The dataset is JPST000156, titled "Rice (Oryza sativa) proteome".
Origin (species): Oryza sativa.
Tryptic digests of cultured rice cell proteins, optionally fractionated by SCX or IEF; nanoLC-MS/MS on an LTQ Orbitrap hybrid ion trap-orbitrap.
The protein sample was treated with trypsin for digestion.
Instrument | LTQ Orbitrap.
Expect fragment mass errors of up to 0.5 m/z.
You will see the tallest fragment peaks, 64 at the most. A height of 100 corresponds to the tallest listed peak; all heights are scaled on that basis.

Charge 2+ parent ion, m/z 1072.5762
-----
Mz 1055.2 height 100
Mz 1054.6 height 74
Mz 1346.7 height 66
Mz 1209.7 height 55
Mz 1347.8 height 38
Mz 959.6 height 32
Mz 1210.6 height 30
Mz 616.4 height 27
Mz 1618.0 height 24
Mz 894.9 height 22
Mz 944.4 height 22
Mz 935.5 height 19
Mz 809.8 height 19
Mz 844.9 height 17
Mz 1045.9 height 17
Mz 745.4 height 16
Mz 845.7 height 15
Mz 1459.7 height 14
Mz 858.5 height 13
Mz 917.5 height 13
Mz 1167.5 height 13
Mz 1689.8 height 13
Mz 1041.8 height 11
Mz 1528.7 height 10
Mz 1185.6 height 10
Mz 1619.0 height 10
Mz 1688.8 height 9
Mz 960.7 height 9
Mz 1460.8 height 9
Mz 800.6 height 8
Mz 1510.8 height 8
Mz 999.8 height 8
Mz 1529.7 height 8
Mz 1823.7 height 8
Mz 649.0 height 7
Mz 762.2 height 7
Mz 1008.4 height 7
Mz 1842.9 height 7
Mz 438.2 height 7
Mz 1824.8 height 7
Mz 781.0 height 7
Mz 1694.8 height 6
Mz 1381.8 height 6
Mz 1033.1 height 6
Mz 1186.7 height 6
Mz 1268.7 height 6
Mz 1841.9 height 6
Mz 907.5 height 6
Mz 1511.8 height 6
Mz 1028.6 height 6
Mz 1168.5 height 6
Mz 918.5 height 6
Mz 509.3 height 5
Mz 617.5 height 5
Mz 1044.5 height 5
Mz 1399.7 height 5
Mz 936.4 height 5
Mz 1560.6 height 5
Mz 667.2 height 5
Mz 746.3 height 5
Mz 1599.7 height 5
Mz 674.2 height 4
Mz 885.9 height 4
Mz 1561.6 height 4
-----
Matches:
1. EQVVAGTLHHLTLEALEAGR (confident, 99%)
Formula: C93H154N28O30
Explained intensity: 74%
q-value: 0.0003
Neutral mass: 2143.138 Da
Residues whose order the peaks leave open: E1-Q2, H10-L11, A15-E17, A18-R20
Fragment ions:
| m/z | ion |
|---|---|
| 438.2 | b4-H2O |
| 509.3 | b5-H2O |
| 616.4 | y6 |
| 617.5 | y6+i |
| 667.2 | b7-H2O |
| 674.2 | y12²⁺ |
| 745.4 | y7 |
| 746.3 | y7+i |
| 781.0 | y14²⁺ |
| 800.6 | b15²⁺ or y15-H2O²⁺ |
| 809.8 | y15²⁺ |
| 844.9 | y16²⁺ |
| 858.5 | y8 |
| 894.9 | y17²⁺ |
| 907.5 | a9 |
| 917.5 | b9-H2O |
| 935.5 | b9 |
| 936.4 | b9+i |
| 944.4 | y18²⁺ |
| 959.6 | y9 |
| 960.7 | y9+i |
| 1044.5 | a10 |
| 1054.6 | b10-H2O |
| 1167.5 | b11-H2O |
| 1185.6 | b11 |
| 1186.7 | b11+i |
| 1209.7 | y11 |
| 1210.6 | y11+i |
| 1268.7 | b12-H2O |
| 1346.7 | y12 |
| 1347.8 | y12+i |
| 1381.8 | b13-H2O |
| 1399.7 | b13 |
| 1459.7 | y13 |
| 1460.8 | y13+i |
| 1510.8 | b14-H2O |
| 1528.7 | b14 |
| 1529.7 | b14+i |
| 1618.0 | y15 |
| 1619.0 | y15+i |
| 1688.8 | y16 |
| 1694.8 | b16-H2O |
| 1841.9 | b17 |
| 1842.9 | b17+i |